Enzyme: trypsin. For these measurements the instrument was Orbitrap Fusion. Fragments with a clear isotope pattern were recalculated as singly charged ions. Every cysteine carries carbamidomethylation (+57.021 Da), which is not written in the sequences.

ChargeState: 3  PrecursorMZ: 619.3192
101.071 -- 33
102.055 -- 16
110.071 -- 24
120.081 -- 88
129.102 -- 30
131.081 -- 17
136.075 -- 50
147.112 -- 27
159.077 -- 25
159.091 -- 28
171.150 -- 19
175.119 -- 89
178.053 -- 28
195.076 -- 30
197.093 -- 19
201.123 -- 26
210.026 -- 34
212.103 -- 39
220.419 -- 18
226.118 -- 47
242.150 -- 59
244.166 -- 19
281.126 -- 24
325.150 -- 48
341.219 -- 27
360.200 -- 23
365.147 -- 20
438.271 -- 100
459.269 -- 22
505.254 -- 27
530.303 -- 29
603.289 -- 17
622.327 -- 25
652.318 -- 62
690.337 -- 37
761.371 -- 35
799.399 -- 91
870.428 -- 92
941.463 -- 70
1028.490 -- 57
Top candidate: GALIQVADQAQACAVANR (strong)
Modifications: only the fixed ones
Precursor mass error: -0.7 ppm
Matched intensity: 28%
Cleavages seen: 7 of 17
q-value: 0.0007
Measured neutral mass: 1854.936 Da
Residues whose order the peaks leave open: G1-L3, I4-Q11, A16-N17
Peak labels: 101.071 a2; 175.119 y1; 242.150 b3; 341.219 internal IQV; 360.200 y3; 459.269 y4; 530.303 y5; 690.337 y6; 761.371 y7; 799.399 y15-NH3(2+)